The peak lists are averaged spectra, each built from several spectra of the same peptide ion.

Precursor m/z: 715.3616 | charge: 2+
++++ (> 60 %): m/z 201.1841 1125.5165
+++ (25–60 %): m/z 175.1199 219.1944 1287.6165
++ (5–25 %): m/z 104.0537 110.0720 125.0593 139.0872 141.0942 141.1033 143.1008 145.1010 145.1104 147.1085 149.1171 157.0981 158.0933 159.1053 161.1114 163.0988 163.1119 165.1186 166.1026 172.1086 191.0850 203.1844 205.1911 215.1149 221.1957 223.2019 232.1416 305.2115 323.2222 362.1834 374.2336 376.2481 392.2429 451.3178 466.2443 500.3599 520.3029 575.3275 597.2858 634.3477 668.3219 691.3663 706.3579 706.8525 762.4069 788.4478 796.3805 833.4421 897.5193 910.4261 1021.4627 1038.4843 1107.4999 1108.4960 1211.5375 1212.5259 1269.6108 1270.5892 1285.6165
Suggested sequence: (itraq8)-SQNGAAMSFGR
Probability: 99%
Competing matches: none
Mods: an iTRAQ 8-plex tag on the N-terminus
Share of listed intensity explained: 31%
Organism: Escherichia coli
Order taken from the database: S8-F9
Fragment matches: 175.1199 [y1 +R], 232.1416 [y2 +G], 466.2443 [y4 +SF], 597.2858 [y5 +M], 668.3219 [y6 +A], 796.3805 [y8 +GA], 910.4261 [y9 +N], 1038.4843 [y10 +Q], 392.2429 [b1 +(itraq8)-S], 520.3029 [b2 +Q], 634.3477 [b3 +N], 691.3663 [b4 +G], 762.4069 [b5 +A], 833.4421 [b6 +A], 158.0933 [y1-NH3], 215.1149 [y2-NH3], 362.1834 [y3-NH3], 1021.4627 [y10-NH3], 706.3579 [prec-H2O²⁺], 706.8525 [prec-NH3²⁺], 104.0537 [M immonium], 305.2115 [whole tag]

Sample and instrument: The sample material stems from Escherichia coli. Fragmentation = HCD.